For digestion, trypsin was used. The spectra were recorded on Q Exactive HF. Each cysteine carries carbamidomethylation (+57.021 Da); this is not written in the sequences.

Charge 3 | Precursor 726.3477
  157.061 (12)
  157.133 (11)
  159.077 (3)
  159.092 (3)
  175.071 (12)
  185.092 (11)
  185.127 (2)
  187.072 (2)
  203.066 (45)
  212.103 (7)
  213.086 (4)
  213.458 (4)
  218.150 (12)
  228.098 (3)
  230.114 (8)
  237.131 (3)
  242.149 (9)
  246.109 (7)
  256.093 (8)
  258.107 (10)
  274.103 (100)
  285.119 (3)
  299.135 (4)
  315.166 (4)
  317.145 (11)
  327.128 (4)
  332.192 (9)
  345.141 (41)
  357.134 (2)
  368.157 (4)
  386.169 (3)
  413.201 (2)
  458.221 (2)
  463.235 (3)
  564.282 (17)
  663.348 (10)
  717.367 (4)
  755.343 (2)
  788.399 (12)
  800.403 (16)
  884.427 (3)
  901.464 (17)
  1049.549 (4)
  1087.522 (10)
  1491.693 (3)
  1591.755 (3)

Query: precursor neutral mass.
In daltons, 2176.021, from (m/z − 1.00728) × 3.

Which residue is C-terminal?
That is lysine (K).

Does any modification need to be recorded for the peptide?
No.

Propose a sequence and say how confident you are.
SDAAIQTSGGTTWTHVTMNAK (confidence 99%)

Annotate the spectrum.
157.133: int(AI-CO); 159.077: int(GT); 159.092: imm(W); 175.071: a2; 185.127: int(AI); 187.072: int(DA); 203.066: b2; 212.103: int(QT-H2O); 218.150: y2; 230.114: int(QT); 242.149: int(IQ); 246.109: a3; 256.093: b3-H2O; 258.107: int(DAA); 274.103: b3; 315.166: y3-NH3; 317.145: a4; 327.128: b4-H2O; 332.192: y3; 345.141: b4; 458.221: b5; 463.235: y4; 564.282: y5; 663.348: y6; 800.403: y7; 884.427: y8-NH3; 901.464: y8; 1087.522: y9; 1591.755: y15

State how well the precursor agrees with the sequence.
The expected m/z is 726.3479, making the error -0.3 ppm.

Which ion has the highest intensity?
The ion observed at m/z 274.103 is b3. It represents the first 3 residues (SDA), charge 1+.

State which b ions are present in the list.
b2, b3, b4 and b5.